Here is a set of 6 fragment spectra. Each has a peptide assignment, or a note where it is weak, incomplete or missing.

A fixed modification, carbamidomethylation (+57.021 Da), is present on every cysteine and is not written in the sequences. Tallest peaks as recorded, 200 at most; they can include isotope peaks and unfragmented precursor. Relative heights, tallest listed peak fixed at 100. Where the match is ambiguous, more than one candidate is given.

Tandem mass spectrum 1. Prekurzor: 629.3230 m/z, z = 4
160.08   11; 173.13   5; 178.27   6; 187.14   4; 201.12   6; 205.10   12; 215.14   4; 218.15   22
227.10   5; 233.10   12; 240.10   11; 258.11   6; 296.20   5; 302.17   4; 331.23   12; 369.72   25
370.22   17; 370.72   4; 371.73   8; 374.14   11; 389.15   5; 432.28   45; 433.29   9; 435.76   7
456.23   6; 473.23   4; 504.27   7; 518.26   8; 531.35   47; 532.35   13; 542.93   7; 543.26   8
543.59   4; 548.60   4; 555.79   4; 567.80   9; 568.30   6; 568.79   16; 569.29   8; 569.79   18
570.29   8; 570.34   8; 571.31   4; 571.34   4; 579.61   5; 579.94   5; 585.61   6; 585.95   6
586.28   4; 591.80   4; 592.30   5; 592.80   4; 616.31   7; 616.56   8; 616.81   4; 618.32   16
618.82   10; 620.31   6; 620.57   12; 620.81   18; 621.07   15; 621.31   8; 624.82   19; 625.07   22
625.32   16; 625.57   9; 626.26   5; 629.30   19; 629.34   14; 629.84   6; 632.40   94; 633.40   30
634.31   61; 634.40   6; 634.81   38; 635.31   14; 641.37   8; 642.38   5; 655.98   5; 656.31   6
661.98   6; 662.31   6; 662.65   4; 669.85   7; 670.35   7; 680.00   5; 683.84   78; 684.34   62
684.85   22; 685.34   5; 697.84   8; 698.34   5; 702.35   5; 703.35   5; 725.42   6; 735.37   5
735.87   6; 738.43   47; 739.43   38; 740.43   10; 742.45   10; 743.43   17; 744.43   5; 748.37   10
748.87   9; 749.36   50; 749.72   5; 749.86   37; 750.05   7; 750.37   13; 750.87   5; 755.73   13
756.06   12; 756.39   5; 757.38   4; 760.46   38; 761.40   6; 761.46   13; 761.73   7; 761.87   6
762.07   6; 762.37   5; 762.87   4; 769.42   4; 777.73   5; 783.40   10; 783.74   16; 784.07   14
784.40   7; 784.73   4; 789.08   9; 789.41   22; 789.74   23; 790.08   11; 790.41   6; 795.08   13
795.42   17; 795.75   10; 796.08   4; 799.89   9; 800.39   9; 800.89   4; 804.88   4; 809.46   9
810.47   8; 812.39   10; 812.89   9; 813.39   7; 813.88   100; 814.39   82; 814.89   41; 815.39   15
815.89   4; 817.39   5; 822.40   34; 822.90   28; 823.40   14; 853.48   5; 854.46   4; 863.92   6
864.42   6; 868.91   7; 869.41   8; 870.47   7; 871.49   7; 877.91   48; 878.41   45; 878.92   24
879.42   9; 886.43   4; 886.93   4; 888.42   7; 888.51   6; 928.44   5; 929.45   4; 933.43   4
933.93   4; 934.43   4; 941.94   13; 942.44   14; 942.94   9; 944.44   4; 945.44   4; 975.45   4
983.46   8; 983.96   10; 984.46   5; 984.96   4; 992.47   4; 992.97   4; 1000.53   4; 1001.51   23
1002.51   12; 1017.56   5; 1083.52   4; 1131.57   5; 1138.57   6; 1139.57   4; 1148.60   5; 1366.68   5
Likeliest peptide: MTDVDRVAIHEVMEQQTVTIAK 0.99
Theoretical neutral mass: 2513.2618 Da | Precursor mass error: +0.4 ppm | Explained intensity: 63% | Bonds covered: 16 of 21 | Order not shown by the fragments: D3-V7, A21-K22
Fragment assignments: 813.88 b14^2+; 632.40 y6; 814.39 b14^2+ 13C; 683.84 b12^2+; 684.34 b12^2+ 13C; 634.31 b11^2+; 749.36 b13^2+; 877.91 b15^2+; 531.35 y5; 432.28 y4; 878.41 b15^2+ 13C; 814.89 b14^2+ 13C2; 760.46 y7; 634.81 b11^2+ 13C; 749.86 b13^2+ 13C; 633.40 y6 13C; 878.92 b15^2+ 13C2; 1001.51 b9; 625.07 precursor-NH3^4+; 684.85 b12^2+ 13C2; 218.15 y2; 624.82 precursor-H2O^4+; 569.79 b10^2+; 795.42 y21^3+ 13C; 743.43 y7-NH3; 625.32 precursor-NH3^4+ 13C; 815.39 b14^2+ 13C3; 635.31 b11^2+ 13C2; 942.44 b16^2+ 13C; 941.94 b16^2+; 761.46 y7 13C; 795.08 y21^3+; 750.37 b13^2+ 13C2; 532.35 y5 13C; 331.23 y3; 1002.51 b9 13C; 233.10 b2; 205.10 a2; 240.10 internal-EQ-H2O; 795.75 y21^3+ 13C2; 983.96 b17-NH3^2+; 742.45 y7-H2O; 625.57 precursor-NH3^4+ 13C2; 433.29 y4 13C; 879.42 b15^2+ 13C3; 942.94 b16^2+ 13C2; 570.29 b10^2+ 13C; 543.26 b14^3+ 13C; 371.73 y7-H2O^2+; 983.46 b17-H2O^2+; 869.41 b15-H2O^2+ 13C; 871.49 y8-NH3; 435.76 y8-H2O^2+; 542.93 b14^3+; 888.42 b8; 868.91 b15-H2O^2+; 761.73 y20^3+ 13C; 761.40 y20^3+; 585.95 b15^3+ 13C; 661.98 b17^3+; 762.07 y20^3+ 13C2; 585.61 b15^3+; 1138.57 b10; 201.12 y2-NH3; 888.51 y8; 456.23 b12^3+; 634.40 y6 13C2; 662.31 b17^3+ 13C; 258.11 internal-EQ; 750.87 b13^2+ 13C3; 1131.57 y10-NH3; 389.15 internal-MEQ; 1148.60 y10; 744.43 y7-NH3 13C; 817.39 b7; 984.46 b17-NH3^2+ 13C; 685.34 b12^2+ 13C3; 1017.56 y9; 1366.68 b12; 796.08 y21^3+ 13C3; 757.38 y13^2+; 1000.53 y9-NH3; 302.17 internal-TVT; 1139.57 b10 13C; 933.43 b16-NH3^2+; 933.93 b16-NH3^2+ 13C; 586.28 b15^3+ 13C2; 662.65 b17^3+ 13C2; 984.96 b17-NH3^2+ 13C2; 215.14 internal-TI; 187.14 internal-TI-CO; 543.59 b14^3+ 13C2; 1083.52 b19-H2O^2+; 992.47 b17^2+; 934.43 b16-NH3^2+ 13C2; 992.97 b17^2+ 13C; 804.88 b14-H2O^2+

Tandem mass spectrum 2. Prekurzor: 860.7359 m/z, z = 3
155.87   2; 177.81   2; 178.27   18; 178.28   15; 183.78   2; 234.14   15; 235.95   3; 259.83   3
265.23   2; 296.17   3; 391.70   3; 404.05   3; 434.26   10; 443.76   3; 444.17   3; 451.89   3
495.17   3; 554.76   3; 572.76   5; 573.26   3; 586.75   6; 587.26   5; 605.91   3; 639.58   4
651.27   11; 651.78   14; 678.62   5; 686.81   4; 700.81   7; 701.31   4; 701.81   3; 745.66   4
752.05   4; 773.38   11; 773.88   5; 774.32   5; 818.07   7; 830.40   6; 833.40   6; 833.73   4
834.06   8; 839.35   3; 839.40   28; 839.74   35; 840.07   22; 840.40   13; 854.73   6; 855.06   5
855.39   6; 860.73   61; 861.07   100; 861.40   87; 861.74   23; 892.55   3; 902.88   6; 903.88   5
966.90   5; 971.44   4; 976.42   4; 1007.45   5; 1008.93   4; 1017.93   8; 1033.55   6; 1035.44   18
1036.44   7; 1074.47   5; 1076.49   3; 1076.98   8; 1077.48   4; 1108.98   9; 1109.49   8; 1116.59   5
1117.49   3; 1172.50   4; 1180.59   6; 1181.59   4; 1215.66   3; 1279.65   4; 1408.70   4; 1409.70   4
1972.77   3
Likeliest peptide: M(ox)DESDRTAIHEVM(ox)EQQTISISK 0.90
Theoretical neutral mass: 2579.1843 Da | Precursor mass error: +0.6 ppm | Explained intensity: 76% | Bonds covered: 10 of 21 | Order not shown by the fragments: M1-I9, E14-Q15, T17-I18, S21-K22
Fragment assignments: 861.07 precursor^3+ 13C; 861.40 precursor^3+ 13C2; 860.73 precursor^3+; 839.74 precursor-CH4SO^3+ 13C; 839.40 precursor-CH4SO^3+; 861.74 precursor^3+ 13C3; 840.07 precursor-CH4SO^3+ 13C2; 1035.44 b9; 234.14 y2; 651.78 b11^2+ 13C; 840.40 precursor-CH4SO^3+ 13C3; 651.27 b11^2+; 773.38 y13^2+; 434.26 y4; 1108.98 b19-NH3^2+; 1109.49 b19-NH3^2+ 13C; 700.81 b12^2+; 1036.44 b9 13C; 586.75 b10^2+; 902.88 b15^2+; 854.73 precursor-H2O^3+; 1033.55 y9; 1180.59 y10; 855.39 precursor-H2O^3+ 13C2; 587.26 b10^2+ 13C; 773.88 y13^2+ 13C; 966.90 b16^2+; 1116.59 y10-CH4SO; 855.06 precursor-H2O^3+ 13C; 774.32 b13^2+; 1007.45 a9; 1408.70 y12; 1279.65 y11; 701.31 b12^2+ 13C; 1172.50 b10; 1409.70 y12 13C; 971.44 b9-CH4SO; 1181.59 y10 13C; 701.81 b12^2+ 13C2; 1215.66 y11-CH4SO; 1117.49 b19^2+

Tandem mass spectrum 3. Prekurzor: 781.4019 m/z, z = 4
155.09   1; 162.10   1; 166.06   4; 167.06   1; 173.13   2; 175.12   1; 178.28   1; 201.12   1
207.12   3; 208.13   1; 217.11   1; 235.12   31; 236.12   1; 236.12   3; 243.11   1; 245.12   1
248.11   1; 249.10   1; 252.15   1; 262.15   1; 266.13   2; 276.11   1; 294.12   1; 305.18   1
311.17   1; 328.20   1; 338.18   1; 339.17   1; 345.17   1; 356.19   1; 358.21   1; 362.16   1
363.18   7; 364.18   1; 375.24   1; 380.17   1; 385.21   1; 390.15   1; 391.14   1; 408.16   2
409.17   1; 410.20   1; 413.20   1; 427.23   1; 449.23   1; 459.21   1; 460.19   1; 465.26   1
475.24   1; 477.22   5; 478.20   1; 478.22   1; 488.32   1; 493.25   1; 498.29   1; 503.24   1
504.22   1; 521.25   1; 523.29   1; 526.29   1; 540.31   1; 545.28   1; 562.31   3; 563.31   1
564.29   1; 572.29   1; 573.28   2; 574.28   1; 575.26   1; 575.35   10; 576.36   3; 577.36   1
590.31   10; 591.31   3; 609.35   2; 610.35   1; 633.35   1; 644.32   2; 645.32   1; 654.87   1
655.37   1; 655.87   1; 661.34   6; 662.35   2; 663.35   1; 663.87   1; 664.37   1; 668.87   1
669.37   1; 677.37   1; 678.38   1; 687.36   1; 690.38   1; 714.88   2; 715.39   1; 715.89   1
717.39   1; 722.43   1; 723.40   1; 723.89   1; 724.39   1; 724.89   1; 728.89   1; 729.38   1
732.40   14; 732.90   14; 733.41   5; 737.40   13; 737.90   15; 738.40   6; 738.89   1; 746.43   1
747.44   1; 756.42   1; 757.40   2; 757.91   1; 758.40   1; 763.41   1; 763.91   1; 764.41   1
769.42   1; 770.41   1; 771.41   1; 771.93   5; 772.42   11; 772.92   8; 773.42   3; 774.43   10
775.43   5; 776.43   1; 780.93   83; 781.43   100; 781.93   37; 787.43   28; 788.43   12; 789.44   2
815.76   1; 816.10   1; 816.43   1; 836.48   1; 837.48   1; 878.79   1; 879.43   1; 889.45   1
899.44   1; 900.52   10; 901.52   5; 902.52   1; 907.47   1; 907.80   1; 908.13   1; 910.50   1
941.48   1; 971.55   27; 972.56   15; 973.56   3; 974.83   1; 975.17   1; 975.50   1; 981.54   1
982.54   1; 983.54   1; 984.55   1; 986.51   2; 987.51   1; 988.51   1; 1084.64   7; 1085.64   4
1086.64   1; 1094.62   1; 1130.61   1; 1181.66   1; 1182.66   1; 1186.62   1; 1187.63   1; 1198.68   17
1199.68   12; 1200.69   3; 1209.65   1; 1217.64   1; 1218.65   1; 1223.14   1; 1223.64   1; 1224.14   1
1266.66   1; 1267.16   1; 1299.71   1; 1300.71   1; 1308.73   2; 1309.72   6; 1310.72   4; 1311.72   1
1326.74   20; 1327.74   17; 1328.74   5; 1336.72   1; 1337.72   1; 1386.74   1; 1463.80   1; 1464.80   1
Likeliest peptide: SITTSTSPEQTERVFQISFFNLPTVHR 0.90
Theoretical neutral mass: 3121.5833 Da | Precursor mass error: -1.5 ppm | Explained intensity: 3% | Bonds covered: 11 of 26 | Order not shown by the fragments: S1-I2, S5-T6, P8-I17, P23-H26
Fragment assignments: 609.35 y5; 173.13 a2; 175.12 y1; 1223.64 y20^2+ 13C; 1223.14 y20^2+; 983.54 y8; 836.48 y7; 1224.14 y20^2+ 13C2; 201.12 b2; 1217.64 y10; 975.17 y25^3+ 13C; 610.35 y5 13C; 815.76 y20^3+; 1130.61 y9; 816.43 y20^3+ 13C2; 816.10 y20^3+ 13C; 722.43 y6; 305.18 y5^2+; 975.50 y25^3+ 13C2; 907.80 y23^3+ 13C; 385.21 b4-H2O; 907.47 y23^3+; 984.55 y8 13C; 1218.65 y10 13C; 974.83 y25^3+; 1266.66 y21^2+; 837.48 y7 13C; 908.13 y23^3+ 13C2; 1267.16 y21^2+ 13C

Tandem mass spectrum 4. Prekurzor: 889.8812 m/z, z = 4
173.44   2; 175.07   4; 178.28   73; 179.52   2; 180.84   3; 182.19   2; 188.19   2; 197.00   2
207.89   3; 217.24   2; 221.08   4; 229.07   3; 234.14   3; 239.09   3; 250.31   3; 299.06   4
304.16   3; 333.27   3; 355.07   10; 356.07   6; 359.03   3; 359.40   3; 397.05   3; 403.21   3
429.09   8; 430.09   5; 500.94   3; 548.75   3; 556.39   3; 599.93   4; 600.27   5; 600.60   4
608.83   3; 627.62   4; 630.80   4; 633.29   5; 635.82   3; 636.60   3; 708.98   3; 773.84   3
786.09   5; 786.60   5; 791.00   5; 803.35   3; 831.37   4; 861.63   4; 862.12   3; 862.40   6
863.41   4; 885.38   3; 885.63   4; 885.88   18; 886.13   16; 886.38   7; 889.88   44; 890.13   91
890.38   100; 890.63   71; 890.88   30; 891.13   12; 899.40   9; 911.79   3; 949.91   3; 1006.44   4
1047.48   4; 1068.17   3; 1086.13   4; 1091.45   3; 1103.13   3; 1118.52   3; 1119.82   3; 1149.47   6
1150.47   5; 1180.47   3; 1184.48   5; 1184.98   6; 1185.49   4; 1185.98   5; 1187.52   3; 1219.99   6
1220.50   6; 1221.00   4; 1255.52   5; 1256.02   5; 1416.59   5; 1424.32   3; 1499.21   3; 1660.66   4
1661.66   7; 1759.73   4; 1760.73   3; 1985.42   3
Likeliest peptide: DSVDGVVRDEDNDEDVHNNGDAAANANNDRESK 0.90
Theoretical neutral mass: 3555.4966 Da | Precursor mass error: -0.3 ppm | Explained intensity: 57% | Bonds covered: 13 of 32 | Order not shown by the fragments: D1-D11, N12-D13, H17-N18, N19-G20, N25-A26, N27-E31, S32-K33
Fragment assignments: 890.38 precursor^4+ 13C2; 890.13 precursor^4+ 13C; 890.63 precursor^4+ 13C3; 889.88 precursor^4+; 899.40 y17^2+; 1661.66 b15 13C; 1219.99 b23^2+; 1184.98 b22^2+ 13C; 1220.50 b23^2+ 13C; 862.40 y7; 600.27 y17^3+ 13C; 1256.02 b24^2+ 13C; 1416.59 b13; 1255.52 b24^2+; 1185.98 b22^2+ 13C3; 1184.48 b22^2+; 1185.49 b22^2+ 13C2; 630.80 y12^2+; 863.41 y7 13C; 885.63 precursor-NH3^4+; 1660.66 b15; 600.60 y17^3+ 13C2; 1759.73 b16; 175.07 a2; 1047.48 y9; 1006.44 y19^2+; 1221.00 b23^2+ 13C2; 599.93 y17^3+; 1091.45 b20^2+; 885.38 precursor-H2O^4+; 1187.52 b11; 234.14 y2; 1760.73 b16 13C; 773.84 y15^2+; 1118.52 y10

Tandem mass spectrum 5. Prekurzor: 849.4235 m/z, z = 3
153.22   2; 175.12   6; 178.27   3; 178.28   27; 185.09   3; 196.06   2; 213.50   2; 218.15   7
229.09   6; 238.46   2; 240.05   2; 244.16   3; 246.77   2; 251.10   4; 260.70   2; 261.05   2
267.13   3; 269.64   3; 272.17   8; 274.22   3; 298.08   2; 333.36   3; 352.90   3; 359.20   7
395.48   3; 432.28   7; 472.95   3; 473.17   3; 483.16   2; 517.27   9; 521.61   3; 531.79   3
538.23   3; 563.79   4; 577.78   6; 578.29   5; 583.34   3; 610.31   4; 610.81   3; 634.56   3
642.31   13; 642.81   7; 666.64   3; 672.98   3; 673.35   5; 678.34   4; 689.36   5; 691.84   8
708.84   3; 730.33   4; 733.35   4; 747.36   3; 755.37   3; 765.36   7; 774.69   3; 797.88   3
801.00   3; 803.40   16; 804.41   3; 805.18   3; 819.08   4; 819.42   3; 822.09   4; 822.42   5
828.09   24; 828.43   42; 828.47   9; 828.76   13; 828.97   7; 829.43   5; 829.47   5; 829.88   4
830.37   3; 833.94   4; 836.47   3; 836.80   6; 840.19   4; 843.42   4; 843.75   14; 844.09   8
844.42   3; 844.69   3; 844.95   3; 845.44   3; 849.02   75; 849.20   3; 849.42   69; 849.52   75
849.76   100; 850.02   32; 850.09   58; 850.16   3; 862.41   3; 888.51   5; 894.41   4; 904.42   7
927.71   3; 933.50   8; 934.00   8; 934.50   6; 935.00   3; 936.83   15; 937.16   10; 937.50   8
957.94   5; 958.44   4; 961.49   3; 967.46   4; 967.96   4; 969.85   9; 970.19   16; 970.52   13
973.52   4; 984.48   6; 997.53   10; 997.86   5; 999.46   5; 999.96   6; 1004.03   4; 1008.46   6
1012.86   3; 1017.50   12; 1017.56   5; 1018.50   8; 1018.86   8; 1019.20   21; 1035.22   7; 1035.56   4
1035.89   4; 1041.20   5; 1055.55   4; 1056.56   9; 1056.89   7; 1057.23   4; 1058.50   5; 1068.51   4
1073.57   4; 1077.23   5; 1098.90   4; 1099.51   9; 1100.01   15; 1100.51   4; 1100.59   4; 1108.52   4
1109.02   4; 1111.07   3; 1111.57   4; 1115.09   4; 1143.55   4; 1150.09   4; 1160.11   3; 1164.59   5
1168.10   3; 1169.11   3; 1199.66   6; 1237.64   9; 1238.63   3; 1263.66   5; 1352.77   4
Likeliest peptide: M(ox)TDVDRVAIHEVM(ox)EQQTVTIAK 0.99
Theoretical neutral mass: 2545.2516 Da | Precursor mass error: -1.2 ppm | Explained intensity: 41% | Bonds covered: 12 of 21 | Order not shown by the fragments: M1-A8, A21-K22
Fragment assignments: 849.76 precursor^3+ 13C; 849.42 precursor^3+; 850.09 precursor^3+ 13C2; 828.43 precursor-CH4SO^3+ 13C; 828.09 precursor-CH4SO^3+; 1100.01 b19-NH3^2+; 843.75 precursor-NH3^3+; 642.31 b11^2+; 828.76 precursor-CH4SO^3+ 13C2; 1017.50 b9; 1099.51 b19-H2O^2+; 844.09 precursor-NH3^3+ 13C; 691.84 b12^2+; 1018.50 b9 13C; 432.28 y4; 218.15 y2; 642.81 b11^2+ 13C; 765.36 b13^2+; 904.42 b8; 1008.46 b17^2+; 999.96 b17-H2O^2+ 13C; 1199.66 y11-CH4SO; 577.78 b10^2+; 1164.59 y10; 1017.56 y9; 999.46 b17-H2O^2+; 957.94 b16^2+; 1263.66 y11; 888.51 y8; 578.29 b10^2+ 13C; 1100.51 b19-NH3^2+ 13C; 843.42 precursor-H2O^3+; 1109.02 b19^2+ 13C; 958.44 b16^2+ 13C; 1100.59 y10-CH4SO; 829.88 b14^2+; 1108.52 b19^2+; 844.42 precursor-NH3^3+ 13C2; 830.37 b14^2+ 13C; 185.09 b2-CH4SO

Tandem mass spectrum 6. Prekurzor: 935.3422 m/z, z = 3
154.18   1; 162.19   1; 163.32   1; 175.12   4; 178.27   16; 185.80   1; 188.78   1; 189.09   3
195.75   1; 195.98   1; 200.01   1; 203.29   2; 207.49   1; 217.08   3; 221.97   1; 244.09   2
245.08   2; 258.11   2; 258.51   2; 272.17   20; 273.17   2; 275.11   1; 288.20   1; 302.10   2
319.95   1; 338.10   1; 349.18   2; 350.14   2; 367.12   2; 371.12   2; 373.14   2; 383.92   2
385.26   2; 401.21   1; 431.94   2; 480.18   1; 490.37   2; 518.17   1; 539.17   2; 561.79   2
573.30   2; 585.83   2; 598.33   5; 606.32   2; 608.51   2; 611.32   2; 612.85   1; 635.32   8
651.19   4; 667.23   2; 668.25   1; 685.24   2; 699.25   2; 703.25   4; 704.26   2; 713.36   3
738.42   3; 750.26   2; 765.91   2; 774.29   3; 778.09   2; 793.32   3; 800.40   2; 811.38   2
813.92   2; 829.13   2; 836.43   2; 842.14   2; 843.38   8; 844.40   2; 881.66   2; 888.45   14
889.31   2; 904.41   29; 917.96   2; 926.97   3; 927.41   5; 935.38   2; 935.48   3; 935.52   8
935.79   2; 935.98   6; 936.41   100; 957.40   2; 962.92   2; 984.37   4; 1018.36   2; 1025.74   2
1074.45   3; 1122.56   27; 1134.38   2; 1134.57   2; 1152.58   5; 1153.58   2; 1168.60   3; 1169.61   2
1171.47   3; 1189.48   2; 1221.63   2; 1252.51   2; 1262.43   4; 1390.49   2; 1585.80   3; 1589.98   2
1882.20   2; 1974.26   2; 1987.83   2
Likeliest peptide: SEGDEGQADEDEQQDDDMNGS(ph)SLPR 0.55; SEGDEGQADEDEQQDDDMNGSS(ph)LPR 0.45
These differ only in where the modification sits.
Fragment assignments (first sequence): 272.17 y2; 598.33 y6-H3PO4; 703.25 b7; 1262.43 b12; 175.12 y1; 793.32 y7-NH3; 189.09 a2; 217.08 b2; 774.29 b8; 273.17 y2 13C; 704.26 b7 13C; 889.31 b9; 1390.49 b13; 373.14 internal-DEQ; 1018.36 b10; 385.26 y3; 699.25 y12-NH3^2+; 371.12 b4-H2O; 302.10 internal-EGD; 685.24 b7-H2O; 518.17 b5

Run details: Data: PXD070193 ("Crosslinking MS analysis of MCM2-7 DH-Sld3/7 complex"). Sample from Saccharomyces cerevisiae. Protein cleavage by trypsin. MS instrument: Orbitrap Fusion Lumos.